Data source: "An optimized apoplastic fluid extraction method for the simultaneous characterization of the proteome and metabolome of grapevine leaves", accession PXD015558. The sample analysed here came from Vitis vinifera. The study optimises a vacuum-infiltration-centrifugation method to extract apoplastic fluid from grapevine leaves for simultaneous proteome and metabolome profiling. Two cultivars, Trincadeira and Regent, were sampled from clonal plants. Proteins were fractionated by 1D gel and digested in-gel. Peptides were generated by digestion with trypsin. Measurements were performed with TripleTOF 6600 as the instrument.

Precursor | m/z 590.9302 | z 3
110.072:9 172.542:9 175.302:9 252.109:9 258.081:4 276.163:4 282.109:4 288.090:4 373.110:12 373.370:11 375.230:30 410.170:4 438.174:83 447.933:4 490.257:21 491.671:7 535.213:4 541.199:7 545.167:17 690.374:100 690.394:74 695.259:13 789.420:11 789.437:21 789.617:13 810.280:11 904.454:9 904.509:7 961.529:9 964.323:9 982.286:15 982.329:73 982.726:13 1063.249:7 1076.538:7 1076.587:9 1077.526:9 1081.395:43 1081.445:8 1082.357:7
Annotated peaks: 276.163: y2 +TR; 375.230: y3 +V; 490.257: y4 +D; 690.374: y6 +VT; 789.437: y7 +V; 904.454: y8 +D; 961.529: y9 +G; 1076.538: y10 +D; 252.109: b2 +HN; 438.174: b4 +GE; 535.213: b5 +P; 695.259: b6 +C[Carbamidomethyl]; 810.280: b7 +D; 982.329: b9 +GD; 491.671: b9++; 1081.395: b10 +V; 541.199: b10++; 964.323: b9-H2O; 410.170: a4; 373.110: internal PC[Carbamidomethyl]D; 545.167: internal PC[Carbamidomethyl]DGD; 110.072: imm. H; 1077.526: y10 M+1
Peptide candidates:
* HNGEPC[Carbamidomethyl]DGDVVTDVTR (confidence 99%)
Mods: carbamidomethylation on C6
Calculated monoisotopic mass: 1769.7639 Da
Precursor error: +2.8 ppm
Cleavages seen: 11 of 15
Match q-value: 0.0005